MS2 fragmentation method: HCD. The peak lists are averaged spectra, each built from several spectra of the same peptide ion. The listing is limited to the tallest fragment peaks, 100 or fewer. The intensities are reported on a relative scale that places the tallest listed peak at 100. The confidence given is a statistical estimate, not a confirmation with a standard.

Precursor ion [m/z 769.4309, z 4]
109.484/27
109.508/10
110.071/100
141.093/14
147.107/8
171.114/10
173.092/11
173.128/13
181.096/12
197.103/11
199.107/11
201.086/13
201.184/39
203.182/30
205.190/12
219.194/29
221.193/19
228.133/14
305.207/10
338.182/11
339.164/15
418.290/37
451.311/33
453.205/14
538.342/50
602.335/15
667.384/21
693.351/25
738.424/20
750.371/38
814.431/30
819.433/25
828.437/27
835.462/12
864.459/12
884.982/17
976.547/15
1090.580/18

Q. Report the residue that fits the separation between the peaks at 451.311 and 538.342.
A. The difference is 87.031, which corresponds to serine (S), residue mass 87.032.

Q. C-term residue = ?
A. K = lysine.

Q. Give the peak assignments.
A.
451.311 → y1
538.342 → y2
667.384 → y3
738.424 → y4
418.290 → b1
693.351 → b3
750.371 → b4
976.547 → b6
1090.580 → b7
828.437 → b12^2+
884.982 → b13^2+
819.433 → b12-18^2+
171.114 → GI internal
173.092 → TA internal
181.096 → PT-18 internal
199.107 → PT internal
201.086 → AE internal
228.133 → LN internal
338.182 → SHL internal
453.205 → LDSH internal
110.071 → imm. H
305.207 → intact tag

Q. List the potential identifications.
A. (itraq8)-IC(cam)DGILNLLDSHLVPTASLAESK(itraq8)
Confidence: 99%

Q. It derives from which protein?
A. 14-3-3-like protein GF14 nu (GRF7, Q96300), residues 99 to 121.

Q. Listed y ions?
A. y1, y2, y3 and y4.

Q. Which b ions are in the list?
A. b1, b3, b4, b6, b7, b12 and b13.

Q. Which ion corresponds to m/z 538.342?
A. Assignment for m/z 538.342: y2, i.e. the last 2 residues (SK), charge 1+.